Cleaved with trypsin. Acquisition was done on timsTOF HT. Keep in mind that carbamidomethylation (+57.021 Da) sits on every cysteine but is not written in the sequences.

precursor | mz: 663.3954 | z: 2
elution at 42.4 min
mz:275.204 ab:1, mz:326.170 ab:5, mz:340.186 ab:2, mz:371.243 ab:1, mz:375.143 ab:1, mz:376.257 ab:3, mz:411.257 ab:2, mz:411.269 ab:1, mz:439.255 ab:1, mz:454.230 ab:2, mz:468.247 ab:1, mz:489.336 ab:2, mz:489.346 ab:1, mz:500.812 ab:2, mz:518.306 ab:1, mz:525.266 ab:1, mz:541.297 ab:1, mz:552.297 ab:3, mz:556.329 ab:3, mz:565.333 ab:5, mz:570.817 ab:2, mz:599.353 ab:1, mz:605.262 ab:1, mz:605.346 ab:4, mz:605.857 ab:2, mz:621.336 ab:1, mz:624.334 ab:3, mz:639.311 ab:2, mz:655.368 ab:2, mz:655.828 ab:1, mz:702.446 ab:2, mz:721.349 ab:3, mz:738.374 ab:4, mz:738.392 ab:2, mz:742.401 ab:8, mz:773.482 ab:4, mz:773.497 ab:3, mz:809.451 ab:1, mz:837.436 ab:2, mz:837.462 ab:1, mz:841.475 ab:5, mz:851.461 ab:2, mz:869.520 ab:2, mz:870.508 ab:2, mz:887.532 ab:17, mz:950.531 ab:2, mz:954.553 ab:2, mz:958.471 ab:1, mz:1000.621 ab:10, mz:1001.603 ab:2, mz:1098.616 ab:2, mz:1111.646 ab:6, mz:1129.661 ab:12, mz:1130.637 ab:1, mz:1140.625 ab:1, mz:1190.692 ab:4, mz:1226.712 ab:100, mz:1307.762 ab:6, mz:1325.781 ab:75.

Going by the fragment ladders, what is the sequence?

The precursor has m/z 663.3954 and charge 2+, which gives a neutral mass of 1324.776 Da.

Take water plus a proton (19.018) as the start and read the y series from the C-terminus:
y2 275.204: +256.186 = perhaps K + K
y3 376.257: +101.053 = T
y4 489.336: +113.079 = L/I
y6 702.446: +213.110 = a gap that may be G + R, or N + V (this step gives no order)
y7 773.482: +71.036 = A
y8 887.532: +114.050 = N
y9 1000.621: +113.089 = L/I
y10 1129.661: +129.040 = E
y11 1226.712: +97.051 = P
From the last y ion to the whole peptide (MH+): 99.07 = V

b ladder, read from the N-terminal end, beginning with a proton (1.007):
b ion 326.170: +325.163 = a stretch that the mass alone does not identify
b ion 439.255: +113.085 = L/I
b ion 624.334: +185.079 = a gap that may be A + N, or G + Q (this step gives no order)
b ion 738.374: +114.040 = N
b ion 837.436: +99.062 = V
b ion 950.531: +113.095 = L/I
What remains between the final b ion and the whole peptide (MH+, less water)? 357.24 = a stretch that the mass alone does not identify

Putting the steps together: VPELNANVLT[256.186]. This is not a full sequence. L is written for L/I.

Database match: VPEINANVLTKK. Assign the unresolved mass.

256.186 Da is KK, whose residues add up to 256.190.
Total: 1324.771 Da calculated, 1324.776 Da from the precursor.

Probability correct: 0.99
Peaks accounted for: 1226.712 = y11 | 1325.781 = prec | 887.532 = y8 | 1129.661 = y10 | 1000.621 = y9 | 1111.646 = y10-H2O | 565.333 = y10(2+) | 326.170 = b3 | 773.482 = y7 | 605.346 = y11-NH3(2+) | 738.374 = b7 | 721.349 = b7-NH3 | 376.257 = y3 | 556.329 = y10-H2O(2+) | 624.334 = b6 | 950.531 = b9 | 454.230 = int(PEIN) | 500.812 = y9(2+) | 639.311 = int(PEINAN) | 869.520 = y8-H2O | 340.186 = int(PEI) | 837.436 = b8 | 870.508 = y8-NH3 | 702.446 = y6 | 489.336 = y4 | 411.257 = a4 | 525.266 = int(PEINA) | 275.204 = y2 | 439.255 = b4 | 809.451 = a8